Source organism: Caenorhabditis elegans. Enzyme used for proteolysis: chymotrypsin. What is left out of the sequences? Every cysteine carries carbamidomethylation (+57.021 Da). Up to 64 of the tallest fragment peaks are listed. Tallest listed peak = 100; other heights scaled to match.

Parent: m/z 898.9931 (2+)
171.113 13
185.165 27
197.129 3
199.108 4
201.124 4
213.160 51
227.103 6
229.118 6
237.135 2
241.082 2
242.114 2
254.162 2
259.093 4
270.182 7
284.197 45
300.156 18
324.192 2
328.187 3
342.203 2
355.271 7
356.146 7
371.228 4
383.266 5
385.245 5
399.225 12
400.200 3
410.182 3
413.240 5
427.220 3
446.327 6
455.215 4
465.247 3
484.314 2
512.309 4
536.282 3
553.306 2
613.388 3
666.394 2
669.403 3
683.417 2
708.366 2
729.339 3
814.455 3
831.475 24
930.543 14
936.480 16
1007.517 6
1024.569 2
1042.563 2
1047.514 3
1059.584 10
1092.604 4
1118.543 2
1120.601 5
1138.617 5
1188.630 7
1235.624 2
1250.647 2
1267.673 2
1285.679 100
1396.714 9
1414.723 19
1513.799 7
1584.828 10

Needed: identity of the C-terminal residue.
Phenylalanine, written F.

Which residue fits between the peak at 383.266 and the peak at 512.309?
Gap 129.043: glutamate (E), residue mass 129.043.

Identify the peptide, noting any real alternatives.
IVAVEPEEVPRLDALF, probability 99%

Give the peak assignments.
int VA at 171.113 | a2 at 185.165 | int VP at 197.129 | int EP-CO at 199.108 | int VE-CO at 201.124 | b2 at 213.160 | int EP at 227.103 | int VE at 229.118 | int EE-H2O at 241.082 | int PR at 254.162 | int EE at 259.093 | int VAV at 270.182 | b3 at 284.197 | int AVE at 300.156 | a4 at 355.271 | int EPE at 356.146 | b4 at 383.266 | int VAVE at 399.225 | int LDAL at 413.240 | int VEPE at 455.215 | a5 at 484.314 | b5 at 512.309 | int PRLDA at 553.306 | int PRLDAL at 666.394 | int PEEVPR at 708.366 | y7-NH3 at 814.455 | y7 at 831.475 | y8 at 930.543 | y9-NH3 at 1042.563 | y9 at 1059.584 | y10 at 1188.630 | y11-H2O at 1267.673 | y11 at 1285.679 | y12-H2O at 1396.714 | y12 at 1414.723 | y13 at 1513.799 | y14 at 1584.828

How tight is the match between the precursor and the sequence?
The m/z calculates to 898.9933, so the error is -0.2 ppm.

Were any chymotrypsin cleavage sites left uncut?
2 in total, after L12 and L15.

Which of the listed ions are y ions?
y7, y8, y9, y10, y11, y12, y13 and y14.